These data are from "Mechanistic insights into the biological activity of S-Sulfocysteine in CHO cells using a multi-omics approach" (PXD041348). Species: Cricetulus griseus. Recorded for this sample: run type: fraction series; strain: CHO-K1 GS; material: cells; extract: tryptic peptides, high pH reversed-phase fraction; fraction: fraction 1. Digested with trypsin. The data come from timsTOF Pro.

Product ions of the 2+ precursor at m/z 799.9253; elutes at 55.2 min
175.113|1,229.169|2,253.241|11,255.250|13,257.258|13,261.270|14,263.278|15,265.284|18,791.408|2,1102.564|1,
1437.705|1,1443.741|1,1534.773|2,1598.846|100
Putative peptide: [+304.2071]-NQEETPVPQPR (low, 60%); or another sequence or form (low, 40%)
Neutral mass: 1597.836 Da
Peak identities: 791.408 -> prec-NH3(2+) | 1102.564 -> b7 | 1598.846 -> prec